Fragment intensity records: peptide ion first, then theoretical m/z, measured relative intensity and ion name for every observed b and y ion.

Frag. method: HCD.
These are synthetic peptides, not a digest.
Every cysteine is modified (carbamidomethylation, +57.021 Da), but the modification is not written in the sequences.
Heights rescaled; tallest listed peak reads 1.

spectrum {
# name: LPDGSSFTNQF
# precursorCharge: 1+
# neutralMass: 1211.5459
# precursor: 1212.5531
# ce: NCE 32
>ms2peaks
211.144 / 0.40 [b2]
294.145 / 0.52 [y2]
326.171 / 0.18 [b3]
383.193 / 0.36 [b4]
470.225 / 0.52 [b5]
509.235 / 0.16 [y4]
557.257 / 0.57 [b6]
704.325 / 0.93 [b7]
805.373 / 0.85 [b8]
919.416 / 1.00 [b9]
1047.474 / 0.75 [b10]
1099.469 / 0.95 [y10]
}

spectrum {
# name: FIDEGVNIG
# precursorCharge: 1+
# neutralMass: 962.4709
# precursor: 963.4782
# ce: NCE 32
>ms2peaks
189.123 / 0.07 [y2]
261.160 / 0.52 [b2]
303.166 / 0.16 [y3]
376.187 / 1.00 [b3]
505.229 / 0.32 [b4]
562.251 / 0.58 [b5]
588.299 / 0.07 [y6]
661.319 / 0.49 [b6]
775.362 / 0.37 [b7]
888.446 / 0.26 [b8]
}

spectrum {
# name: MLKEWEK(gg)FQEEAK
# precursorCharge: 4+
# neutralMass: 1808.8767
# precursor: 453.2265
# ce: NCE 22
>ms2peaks
147.113 / 0.06 [y1]
218.150 / 0.16 [y2]
245.132 / 0.06 [b2]
302.650 / 0.02 [y5^2]
344.678 / 0.01 [b5^2]
347.193 / 0.08 [y3]
353.848 / 0.01 [b7^3]
376.185 / 0.04 [y6^2]
402.871 / 0.03 [b8^3]
409.199 / 0.05 [b6^2]
445.557 / 0.04 [b9^3]
476.235 / 0.31 [y4]
488.571 / 0.02 [b10^3]
497.254 / 0.14 [y7^2]
522.591 / 0.30 [y11^3]
530.268 / 0.04 [b7^2]
531.585 / 0.02 [b11^3]
560.286 / 1.00 [y12^3]
561.775 / 0.04 [y8^2]
603.802 / 0.02 [b8^2]
604.294 / 0.15 [y5]
654.815 / 0.02 [y9^2]
667.832 / 0.02 [b9^2]
688.349 / 0.02 [b5]
719.336 / 0.05 [y10^2]
732.353 / 0.03 [b10^2]
751.362 / 0.07 [y6]
783.383 / 0.03 [y11^2]
817.391 / 0.01 [b6]
}

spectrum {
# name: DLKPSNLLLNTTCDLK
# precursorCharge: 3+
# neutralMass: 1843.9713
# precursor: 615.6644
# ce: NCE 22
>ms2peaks
147.113 / 0.10 [y1]
229.118 / 0.05 [b2]
260.197 / 0.12 [y2]
328.174 / 0.03 [b6^2]
357.213 / 0.08 [b3]
369.179 / 0.03 [y6^2]
375.224 / 0.03 [y3]
384.716 / 0.45 [b7^2]
426.200 / 0.09 [y7^2]
441.258 / 0.57 [b8^2]
482.742 / 0.26 [y8^2]
497.800 / 0.21 [b9^2]
535.254 / 0.11 [y4]
539.284 / 0.07 [y9^2]
554.822 / 0.04 [b10^2]
595.826 / 0.01 [y10^2]
605.346 / 0.17 [b11^2]
636.302 / 0.30 [y5]
655.341 / 0.35 [b6]
735.885 / 0.03 [b13^2]
737.350 / 0.32 [y6]
744.890 / 0.03 [y13^2]
768.425 / 1.00 [b7]
808.937 / 0.05 [y14^2]
851.393 / 0.97 [y7]
865.479 / 0.05 [y15^2]
881.509 / 0.62 [b8]
964.477 / 0.61 [y8]
994.593 / 0.10 [b9]
1077.561 / 0.05 [y9]
1108.636 / 0.02 [b10]
}

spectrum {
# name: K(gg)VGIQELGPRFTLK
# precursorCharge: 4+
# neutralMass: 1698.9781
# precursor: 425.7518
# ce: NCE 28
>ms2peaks
147.113 / 0.30 [y1]
200.121 / 0.02 [b3^2]
256.663 / 0.02 [b4^2]
260.197 / 0.08 [y2]
342.214 / 0.13 [b2]
361.245 / 0.02 [y3]
381.237 / 0.08 [y6^2]
396.896 / 0.03 [y10^3]
399.235 / 0.73 [b3]
409.748 / 0.41 [y7^2]
434.591 / 0.03 [y11^3]
466.290 / 0.40 [y8^2]
512.319 / 0.21 [b4]
530.811 / 0.63 [y9^2]
594.840 / 1.00 [y10^2]
640.378 / 0.05 [b5]
651.382 / 0.11 [y11^2]
679.893 / 0.33 [y12^2]
729.427 / 0.02 [y13^2]
761.467 / 0.05 [y6]
769.420 / 0.05 [b6]
818.488 / 0.16 [y7]
931.572 / 0.09 [y8]
1060.615 / 0.03 [y9]
}

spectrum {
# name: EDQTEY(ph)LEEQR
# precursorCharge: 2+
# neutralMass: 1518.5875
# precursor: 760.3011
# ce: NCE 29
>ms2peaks
175.119 / 0.20 [y1]
303.178 / 0.36 [y2]
373.135 / 0.13 [b3]
432.220 / 0.44 [y3]
561.263 / 0.44 [y4]
574.237 / 0.13 [y8^2]
674.347 / 0.72 [y5]
917.376 / 1.00 [y6]
1046.419 / 0.52 [y7]
1147.467 / 0.74 [y8]
1217.425 / 0.06 [b9]
}